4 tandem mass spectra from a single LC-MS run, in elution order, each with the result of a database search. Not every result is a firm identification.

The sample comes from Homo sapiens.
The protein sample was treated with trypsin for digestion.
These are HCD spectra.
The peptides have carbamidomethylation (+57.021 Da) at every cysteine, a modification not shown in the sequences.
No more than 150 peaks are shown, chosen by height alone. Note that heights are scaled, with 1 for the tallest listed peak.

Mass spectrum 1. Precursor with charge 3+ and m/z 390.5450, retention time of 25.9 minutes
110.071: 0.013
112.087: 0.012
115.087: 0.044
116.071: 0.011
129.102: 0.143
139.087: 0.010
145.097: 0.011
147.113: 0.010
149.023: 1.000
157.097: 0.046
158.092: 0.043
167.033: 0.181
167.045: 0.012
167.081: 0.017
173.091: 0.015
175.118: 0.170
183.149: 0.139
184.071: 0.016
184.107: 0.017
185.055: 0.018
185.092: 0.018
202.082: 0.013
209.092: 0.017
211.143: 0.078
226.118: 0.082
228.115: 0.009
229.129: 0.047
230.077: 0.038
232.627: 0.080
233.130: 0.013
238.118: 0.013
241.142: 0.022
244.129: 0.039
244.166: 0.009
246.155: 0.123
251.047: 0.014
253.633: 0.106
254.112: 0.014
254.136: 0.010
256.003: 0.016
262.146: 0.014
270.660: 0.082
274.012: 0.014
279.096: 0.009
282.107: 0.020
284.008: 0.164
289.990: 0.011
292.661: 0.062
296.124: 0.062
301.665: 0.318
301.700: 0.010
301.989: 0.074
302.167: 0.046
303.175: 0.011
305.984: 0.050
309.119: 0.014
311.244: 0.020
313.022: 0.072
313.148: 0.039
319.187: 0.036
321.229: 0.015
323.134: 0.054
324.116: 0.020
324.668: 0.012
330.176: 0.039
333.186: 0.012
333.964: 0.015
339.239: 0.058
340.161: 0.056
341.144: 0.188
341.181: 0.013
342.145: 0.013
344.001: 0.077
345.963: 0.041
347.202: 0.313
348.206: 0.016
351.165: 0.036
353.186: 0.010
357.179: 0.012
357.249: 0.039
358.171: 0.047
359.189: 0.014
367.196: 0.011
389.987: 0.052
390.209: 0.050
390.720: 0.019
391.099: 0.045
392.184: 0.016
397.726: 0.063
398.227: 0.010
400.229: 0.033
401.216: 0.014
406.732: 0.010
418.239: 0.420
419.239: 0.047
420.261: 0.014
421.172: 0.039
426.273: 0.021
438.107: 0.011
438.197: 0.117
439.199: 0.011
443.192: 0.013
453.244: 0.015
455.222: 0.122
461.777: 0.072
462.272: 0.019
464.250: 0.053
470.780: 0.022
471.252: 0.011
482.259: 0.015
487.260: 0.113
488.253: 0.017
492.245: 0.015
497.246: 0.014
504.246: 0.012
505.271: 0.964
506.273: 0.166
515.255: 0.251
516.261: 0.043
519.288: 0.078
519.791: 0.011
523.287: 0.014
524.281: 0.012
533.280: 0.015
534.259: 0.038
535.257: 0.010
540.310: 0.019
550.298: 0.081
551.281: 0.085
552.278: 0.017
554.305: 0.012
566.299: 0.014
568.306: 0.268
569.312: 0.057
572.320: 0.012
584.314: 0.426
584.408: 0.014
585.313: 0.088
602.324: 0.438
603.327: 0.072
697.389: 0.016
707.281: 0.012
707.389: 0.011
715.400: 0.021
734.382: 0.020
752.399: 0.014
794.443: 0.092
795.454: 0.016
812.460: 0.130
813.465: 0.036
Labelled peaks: {"175.118": "y1", "246.155": "y2", "347.202": "y3", "418.239": "y4", "505.271": "y5", "602.324": "y6", "301.665": "y6++", "812.460": "y8", "406.732": "y8++", "470.780": "y9++", "230.077": "b2", "358.171": "b3", "455.222": "b4", "228.115": "b4++", "568.306": "b5", "333.186": "b6++", "158.092": "y1-NH3", "229.129": "y2-NH3", "400.229": "y4-H2O", "401.216": "y4-NH3", "487.260": "y5-H2O", "584.314": "y6-H2O", "292.661": "y6-H2O++", "794.443": "y8-H2O", "397.726": "y8-H2O++", "461.777": "y9-H2O++", "462.272": "y9-NH3++", "519.288": "y10-H2O++", "340.161": "b3-H2O", "341.144": "b3-NH3", "438.197": "b4-NH3", "550.298": "b5-H2O", "551.281": "b5-NH3", "324.668": "b6-NH3++", "734.382": "b7-H2O", "202.082": "a2", "330.176": "a3", "540.310": "a5", "585.313": "parent++", "145.097": "internal-AT-CO", "157.097": "internal-PS-CO", "167.081": "internal-PS-H2O", "173.091": "internal-AT", "183.149": "internal-PL-CO", "185.092": "internal-PS", "211.143": "internal-PL", "244.129": "internal-DK", "339.239": "internal-KPL", "341.181": "internal-DKP", "357.179": "internal-PSAT", "112.087": "immonium R-NH3", "302.167": "y6++ isotope", "342.145": "b3-NH3 isotope", "348.206": "y3 isotope", "398.227": "y8-H2O++ isotope", "419.239": "y4 isotope", "439.199": "b4-NH3 isotope", "506.273": "y5 isotope", "519.791": "y10-H2O++ isotope", "569.312": "b5 isotope", "603.327": "y6 isotope", "795.454": "y8-H2O isotope", "813.465": "y8 isotope"}
Top hit: NDKPLPSATAR, secure
Calculated monoisotopic mass: 1168.6200 Da; Backbone bonds with an ion: 9 of 10; Protein's organism: Homo sapiens; Measured neutral mass: 1168.613 Da

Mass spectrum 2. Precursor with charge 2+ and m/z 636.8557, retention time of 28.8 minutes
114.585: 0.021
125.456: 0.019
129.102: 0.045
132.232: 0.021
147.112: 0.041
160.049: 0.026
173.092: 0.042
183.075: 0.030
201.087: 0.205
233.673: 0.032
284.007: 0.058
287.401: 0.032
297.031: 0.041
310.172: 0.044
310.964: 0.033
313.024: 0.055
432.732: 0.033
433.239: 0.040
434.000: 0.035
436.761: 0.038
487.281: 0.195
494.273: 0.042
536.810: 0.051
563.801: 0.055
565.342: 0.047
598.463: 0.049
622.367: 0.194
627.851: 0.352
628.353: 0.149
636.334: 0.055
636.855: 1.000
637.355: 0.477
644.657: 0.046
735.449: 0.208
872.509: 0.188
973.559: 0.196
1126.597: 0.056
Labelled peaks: {"147.112": "y1", "310.172": "y2", "565.342": "y4", "622.367": "y5", "735.449": "y6", "872.509": "y7", "436.761": "y7++", "973.559": "y8", "487.281": "y8++", "536.810": "y9++", "201.087": "b2", "432.732": "b8++", "1126.597": "b10", "563.801": "b10++", "129.102": "y1-H2O", "183.075": "b2-H2O", "173.092": "a2", "627.851": "parent-H2O++", "636.855": "parent++", "628.353": "parent-H2O++ isotope", "637.355": "parent++ isotope"}
Top hit: EAVTHIGRVYK, secure
Calculated monoisotopic mass: 1271.6986 Da; Backbone bonds with an ion: 9 of 10; Protein's organism: Homo sapiens; Measured neutral mass: 1271.697 Da

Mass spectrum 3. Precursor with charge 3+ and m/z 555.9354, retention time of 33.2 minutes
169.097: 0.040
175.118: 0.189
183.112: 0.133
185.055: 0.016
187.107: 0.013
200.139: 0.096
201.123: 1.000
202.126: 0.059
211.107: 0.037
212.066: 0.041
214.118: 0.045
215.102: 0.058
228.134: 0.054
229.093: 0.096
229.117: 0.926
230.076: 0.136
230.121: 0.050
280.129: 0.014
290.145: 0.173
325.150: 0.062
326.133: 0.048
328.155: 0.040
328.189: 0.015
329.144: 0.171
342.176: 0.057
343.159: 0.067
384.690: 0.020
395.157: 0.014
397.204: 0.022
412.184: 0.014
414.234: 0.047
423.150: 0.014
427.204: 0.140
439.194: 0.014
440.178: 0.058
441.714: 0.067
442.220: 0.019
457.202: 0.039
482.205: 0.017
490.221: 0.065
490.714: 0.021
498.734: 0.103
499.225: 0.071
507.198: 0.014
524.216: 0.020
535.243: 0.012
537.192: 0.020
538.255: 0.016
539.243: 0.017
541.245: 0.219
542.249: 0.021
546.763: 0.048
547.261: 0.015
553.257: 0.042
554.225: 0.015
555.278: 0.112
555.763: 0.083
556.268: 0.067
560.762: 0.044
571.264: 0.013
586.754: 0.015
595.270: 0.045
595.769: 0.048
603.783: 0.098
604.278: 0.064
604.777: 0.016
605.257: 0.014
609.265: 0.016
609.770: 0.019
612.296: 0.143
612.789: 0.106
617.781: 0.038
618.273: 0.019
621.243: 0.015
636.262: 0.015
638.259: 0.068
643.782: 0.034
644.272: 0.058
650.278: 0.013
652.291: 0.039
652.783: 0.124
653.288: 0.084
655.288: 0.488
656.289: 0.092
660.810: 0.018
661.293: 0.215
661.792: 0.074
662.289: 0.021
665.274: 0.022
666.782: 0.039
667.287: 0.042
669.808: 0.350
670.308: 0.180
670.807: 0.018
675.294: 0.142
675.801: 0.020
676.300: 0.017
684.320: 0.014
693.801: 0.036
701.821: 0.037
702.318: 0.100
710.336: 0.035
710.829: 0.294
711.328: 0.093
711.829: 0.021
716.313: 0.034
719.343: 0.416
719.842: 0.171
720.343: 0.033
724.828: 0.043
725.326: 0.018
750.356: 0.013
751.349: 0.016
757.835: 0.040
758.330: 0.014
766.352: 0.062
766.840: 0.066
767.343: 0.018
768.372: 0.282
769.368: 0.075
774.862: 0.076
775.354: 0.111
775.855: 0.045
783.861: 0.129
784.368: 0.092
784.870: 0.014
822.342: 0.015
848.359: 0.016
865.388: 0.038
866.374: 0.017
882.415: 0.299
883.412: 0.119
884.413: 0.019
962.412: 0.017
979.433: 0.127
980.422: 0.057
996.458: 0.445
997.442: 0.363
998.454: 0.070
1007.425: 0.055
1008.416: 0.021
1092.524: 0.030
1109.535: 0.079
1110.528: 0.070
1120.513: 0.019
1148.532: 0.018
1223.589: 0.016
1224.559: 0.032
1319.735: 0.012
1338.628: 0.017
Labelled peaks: {"175.118": "y1", "290.145": "y2", "427.204": "y3", "541.245": "y4", "655.288": "y5", "768.372": "y6", "384.690": "y6++", "882.415": "y7", "441.714": "y7++", "996.458": "y8", "498.734": "y8++", "1109.535": "y9", "1223.589": "y10", "612.296": "y10++", "669.808": "y11++", "719.343": "y12++", "783.861": "y13++", "229.117": "b2", "328.189": "b3", "524.216": "y4-NH3", "638.259": "y5-NH3", "750.356": "y6-H2O", "751.349": "y6-NH3", "865.388": "y7-NH3", "979.433": "y8-NH3", "490.221": "y8-NH3++", "1092.524": "y9-NH3", "546.763": "y9-NH3++", "603.783": "y10-NH3++", "660.810": "y11-H2O++", "661.293": "y11-NH3++", "710.336": "y12-H2O++", "710.829": "y12-NH3++", "774.862": "y13-H2O++", "775.354": "y13-NH3++", "211.107": "b2-H2O", "539.243": "b5-H2O", "201.123": "a2", "187.107": "internal-VN[Deamidated]-CO", "200.139": "internal-NL-CO", "215.102": "internal-VN[Deamidated]", "228.134": "internal-NL", "229.093": "internal-NN", "230.076": "internal-N[Deamidated]N", "329.144": "internal-VN[Deamidated]N", "342.176": "internal-NLN", "343.159": "internal-N[Deamidated]NL", "457.202": "internal-N[Deamidated]NLN", "202.126": "a2 isotope", "230.121": "b2 isotope", "442.220": "y7++ isotope", "542.249": "y4 isotope", "547.261": "y9-NH3++ isotope", "656.289": "y5 isotope", "661.792": "y11-NH3++ isotope", "662.289": "y11-NH3++ 2nd isotope", "670.308": "y11++ isotope", "670.807": "y11++ 2nd isotope", "711.328": "y12-NH3++ isotope", "711.829": "y12-NH3++ 2nd isotope", "719.842": "y12++ isotope", "720.343": "y12++ 2nd isotope", "769.368": "y6 isotope", "775.855": "y13-NH3++ isotope", "784.368": "y13++ isotope", "784.870": "y13++ 2nd isotope", "883.412": "y7 isotope", "884.413": "y7 2nd isotope"}
Top hit: VEVN[Deamidated]NLNNLNNHDR, favoured; alternatively VEVNN[Deamidated]LNNLNNHDR, outside chance; alternatively VEVNNLN[Deamidated]NLNNHDR, outside chance
Protein's organism: Homo sapiens; Measured neutral mass: 1664.784 Da

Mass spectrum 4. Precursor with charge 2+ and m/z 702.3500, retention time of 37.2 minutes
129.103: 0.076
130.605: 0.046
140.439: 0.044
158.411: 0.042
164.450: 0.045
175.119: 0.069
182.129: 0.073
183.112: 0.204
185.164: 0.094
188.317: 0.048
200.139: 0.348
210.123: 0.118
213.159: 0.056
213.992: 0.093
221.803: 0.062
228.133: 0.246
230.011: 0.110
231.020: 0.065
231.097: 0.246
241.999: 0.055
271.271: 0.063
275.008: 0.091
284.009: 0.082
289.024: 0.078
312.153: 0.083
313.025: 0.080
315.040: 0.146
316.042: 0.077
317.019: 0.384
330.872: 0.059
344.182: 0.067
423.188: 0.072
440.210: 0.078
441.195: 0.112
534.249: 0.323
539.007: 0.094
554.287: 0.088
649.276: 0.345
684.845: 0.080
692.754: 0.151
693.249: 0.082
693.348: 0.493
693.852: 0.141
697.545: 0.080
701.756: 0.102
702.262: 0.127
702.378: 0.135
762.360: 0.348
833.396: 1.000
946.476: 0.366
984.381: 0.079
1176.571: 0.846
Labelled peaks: {"175.119": "y1", "534.249": "y4", "649.276": "y5", "762.360": "y6", "833.396": "y7", "946.476": "y8", "1176.571": "y10", "228.133": "b2", "210.123": "b2-H2O", "312.153": "b3-NH3", "440.210": "b4-H2O", "441.195": "b4-NH3", "200.139": "a2", "693.348": "parent-H2O++", "231.097": "internal-TQ[Deamidated]", "344.182": "internal-TQ[Deamidated]L", "693.852": "parent-H2O++ isotope"}
Top hit: QVTQ[Deamidated]LAIDTEER, secure
Calculated monoisotopic mass: 1402.6940 Da; Backbone bonds with an ion: 7 of 11; Protein's organism: Homo sapiens; Measured neutral mass: 1402.685 Da